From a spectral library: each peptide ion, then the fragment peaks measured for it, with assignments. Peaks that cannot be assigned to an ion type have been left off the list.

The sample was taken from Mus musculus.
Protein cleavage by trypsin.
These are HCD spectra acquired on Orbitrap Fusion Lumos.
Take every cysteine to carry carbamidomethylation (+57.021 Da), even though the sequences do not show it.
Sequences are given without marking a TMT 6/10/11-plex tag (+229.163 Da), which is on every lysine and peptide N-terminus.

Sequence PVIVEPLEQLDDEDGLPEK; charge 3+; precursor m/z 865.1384
-----
- 183.149: 5.0 PL-CO internal
- 211.144: 5.3 PL internal
- 229.118: 6.2 VE internal
- 230.170: 25.9 cleaved tag
- 240.098: 4.6 EQ-H2O internal
- 258.108: 7.0 EQ internal
- 340.187: 9.6 EPL internal
- 376.276: 55.0 y1
- 398.296: 4.1 a2
- 426.291: 14.4 b2
- 468.244: 7.6 PLEQ internal
- 487.308: 4.4 y2-H2O
- 505.318: 24.8 y2
- 511.381: 4.6 a3
- 539.375: 28.8 b3
- 602.371: 100.0 y3
- 638.443: 32.6 b4
- 739.491: 6.4 a5
- 767.486: 97.9 b5
- 772.476: 10.2 y5
- 887.502: 6.5 y6
- 949.626: 6.1 a7
- 977.621: 22.1 b7
- 1078.670: 3.7 a8
- 1106.664: 21.0 b8
- 1234.722: 11.1 b9
- 1462.843: 3.6 b11
-----
Confidence: 99%